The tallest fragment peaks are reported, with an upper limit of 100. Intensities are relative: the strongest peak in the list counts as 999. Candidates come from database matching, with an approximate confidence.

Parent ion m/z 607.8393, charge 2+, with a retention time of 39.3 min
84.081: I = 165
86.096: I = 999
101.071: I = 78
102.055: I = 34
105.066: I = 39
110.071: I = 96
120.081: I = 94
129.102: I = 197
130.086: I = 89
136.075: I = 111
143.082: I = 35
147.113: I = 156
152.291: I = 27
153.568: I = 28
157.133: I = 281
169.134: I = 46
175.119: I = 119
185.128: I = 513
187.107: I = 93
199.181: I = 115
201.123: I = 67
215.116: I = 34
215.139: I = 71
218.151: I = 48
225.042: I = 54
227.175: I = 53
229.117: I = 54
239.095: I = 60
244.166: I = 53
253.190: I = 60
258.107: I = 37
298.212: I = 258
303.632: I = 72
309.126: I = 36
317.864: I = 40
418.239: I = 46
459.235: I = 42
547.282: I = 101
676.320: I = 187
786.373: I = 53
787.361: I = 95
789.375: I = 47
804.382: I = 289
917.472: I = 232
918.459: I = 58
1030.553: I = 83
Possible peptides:
1) LALLQEERDK 0.99
Calculated mass: 1213.6667 Da | Explained intensity: 74% | Cleavages seen: 7 of 9 | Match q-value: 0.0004 | Taxon: Homo sapiens | Measured neutral mass: 1213.664 Da
Interpreted peaks: imm K-NH3 84.081, imm L/I 86.096, imm Q 101.071, imm E 102.055, y1-H2O 129.102, y1-NH3 130.086, y1 147.113, a2 157.133, b2 185.128, int(LL-CO) 199.181, int(LL) 227.175, int(QE) 258.107, b3 298.212, y3 418.239, y7++ 459.235, y4 547.282, y5 676.320, y6-H2O 786.373, y6-NH3 787.361, y6 804.382, y7 917.472, y8 1030.553

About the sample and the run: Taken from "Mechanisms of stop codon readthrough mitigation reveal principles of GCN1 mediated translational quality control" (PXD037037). Species listed for the study: Caenorhabditis elegans and Homo sapiens. Digestion: trypsin. Recorded with HCD fragmentation (instrument: Q Exactive HF).